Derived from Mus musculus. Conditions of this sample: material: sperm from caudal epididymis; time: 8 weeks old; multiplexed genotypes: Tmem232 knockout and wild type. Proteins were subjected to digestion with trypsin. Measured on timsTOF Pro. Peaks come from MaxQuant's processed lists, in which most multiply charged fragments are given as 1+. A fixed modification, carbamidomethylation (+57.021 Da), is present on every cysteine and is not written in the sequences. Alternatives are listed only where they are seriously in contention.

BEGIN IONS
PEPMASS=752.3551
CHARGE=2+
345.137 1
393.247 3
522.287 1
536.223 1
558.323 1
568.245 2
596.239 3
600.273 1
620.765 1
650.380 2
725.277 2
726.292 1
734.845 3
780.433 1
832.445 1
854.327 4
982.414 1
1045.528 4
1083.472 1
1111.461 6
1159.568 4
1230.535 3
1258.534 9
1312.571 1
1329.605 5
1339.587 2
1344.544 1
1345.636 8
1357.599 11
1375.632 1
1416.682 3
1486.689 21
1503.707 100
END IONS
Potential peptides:
#1 SAGENHEEKEFVK - 0.99
Modifications: none
Elemental formula: C64H98N18O24
Calculated mass: 1502.7001 Da
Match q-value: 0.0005
Observed mass: 1502.696 Da
Annotation:
393.247 y3
522.287 y4
650.380 y5
1045.528 y8
1159.568 y9
1345.636 y11
1416.682 y12
345.137 b4
596.239 b6
725.277 b7
854.327 b8
982.414 b9
1111.461 b10
1258.534 b11
1357.599 b12
620.765 b11-H2O++
1339.587 b12-H2O
568.245 a6
1083.472 a10
1230.535 a11
1329.605 a12
1503.707 precursor